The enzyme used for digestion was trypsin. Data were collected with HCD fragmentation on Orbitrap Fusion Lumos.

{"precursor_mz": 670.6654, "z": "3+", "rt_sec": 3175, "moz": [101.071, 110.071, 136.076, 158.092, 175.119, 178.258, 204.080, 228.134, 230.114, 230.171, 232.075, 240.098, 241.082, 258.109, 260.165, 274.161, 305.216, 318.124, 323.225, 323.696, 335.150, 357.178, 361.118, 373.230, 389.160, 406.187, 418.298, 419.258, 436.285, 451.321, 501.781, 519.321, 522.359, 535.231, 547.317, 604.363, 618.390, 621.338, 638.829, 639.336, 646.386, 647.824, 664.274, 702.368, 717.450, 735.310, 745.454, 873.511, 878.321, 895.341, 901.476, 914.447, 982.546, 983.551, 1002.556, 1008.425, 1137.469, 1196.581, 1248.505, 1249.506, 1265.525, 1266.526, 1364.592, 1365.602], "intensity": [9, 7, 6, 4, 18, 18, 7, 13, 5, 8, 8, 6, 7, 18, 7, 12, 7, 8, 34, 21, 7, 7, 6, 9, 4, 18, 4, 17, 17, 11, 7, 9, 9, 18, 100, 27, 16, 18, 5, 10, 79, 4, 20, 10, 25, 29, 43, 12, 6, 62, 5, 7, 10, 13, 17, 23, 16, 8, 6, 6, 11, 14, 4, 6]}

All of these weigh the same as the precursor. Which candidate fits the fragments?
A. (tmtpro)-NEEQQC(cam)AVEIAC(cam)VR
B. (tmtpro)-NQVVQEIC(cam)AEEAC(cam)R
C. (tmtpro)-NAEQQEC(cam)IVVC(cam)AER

(tmtpro)-NQVVQEIC(cam)AEEAC(cam)R, listed as B. Match counts for b and y ions: 2 for A, 17 for B and 3 for C.

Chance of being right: 99%
Peak annotations: {"101.07": "immonium Q", "158.09": "y1-NH3", "175.12": "y1", "204.08": "internal C(cam)A-CO", "228.13": "internal QV", "230.11": "internal QE-CO", "232.08": "internal C(cam)A", "240.10": "internal QE-H2O", "258.11": "internal QE", "305.22": "intact tag", "318.12": "y2-NH3", "335.15": "y2", "357.18": "internal VQE", "361.12": "internal C(cam)AE", "389.16": "y3-NH3", "406.19": "y3", "419.26": "b1", "519.32": "a2", "535.23": "y4", "547.32": "b2", "618.39": "a3", "646.39": "b3", "664.27": "y5", "735.31": "y6", "745.45": "b4", "873.51": "b5", "878.32": "y7-NH3", "895.34": "y7", "1002.56": "b6", "1008.43": "y8", "1137.47": "y9", "1248.51": "y10-NH3", "1249.51": "y10-NH3 13C", "1265.53": "y10", "1266.53": "y10 13C", "1364.59": "y11", "1365.60": "y11 13C"}